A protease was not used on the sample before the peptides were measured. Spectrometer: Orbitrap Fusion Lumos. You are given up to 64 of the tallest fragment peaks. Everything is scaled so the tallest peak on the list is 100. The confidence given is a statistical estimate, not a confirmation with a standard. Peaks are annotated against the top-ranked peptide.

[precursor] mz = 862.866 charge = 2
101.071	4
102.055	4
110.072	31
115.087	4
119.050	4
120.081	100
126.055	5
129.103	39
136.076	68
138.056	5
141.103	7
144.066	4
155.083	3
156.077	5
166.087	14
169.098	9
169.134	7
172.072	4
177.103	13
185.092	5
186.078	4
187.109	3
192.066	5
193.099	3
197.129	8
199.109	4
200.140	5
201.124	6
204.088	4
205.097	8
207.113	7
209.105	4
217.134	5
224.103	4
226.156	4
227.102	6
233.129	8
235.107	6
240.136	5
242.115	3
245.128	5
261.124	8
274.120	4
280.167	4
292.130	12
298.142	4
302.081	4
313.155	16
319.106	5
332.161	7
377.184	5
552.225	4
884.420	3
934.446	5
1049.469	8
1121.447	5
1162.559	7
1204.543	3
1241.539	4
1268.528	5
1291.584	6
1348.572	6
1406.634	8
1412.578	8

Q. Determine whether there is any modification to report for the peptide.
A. Yes, specifically oxidation on M3.

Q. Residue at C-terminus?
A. F = phenylalanine.

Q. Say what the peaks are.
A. 166.087 y1 | 313.155 y2 | 934.446 y8 | 1049.469 y9 | 1162.559 y10 | 1291.584 y11 | 1406.634 y12 | 172.072 b2 | 319.106 b3 | 1121.447 b10 | 1268.528 b11 | 1412.578 b13 | 302.081 b3-NH3 | 552.225 b10-H2O 2+ | 1348.572 b13-CH4SO | 274.120 int. FSG-H2O | 292.130 int. FSG | 102.055 imm. E | 120.081 imm. F

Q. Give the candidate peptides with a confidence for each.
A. NGM(+15.99)DEIDRSSFSGFF
Conf.: firm, 99%

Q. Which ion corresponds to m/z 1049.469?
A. The peak at m/z 1049.469 is the ion y9, which here means the last 9 residues (DRSSFSGFF), charge 1+.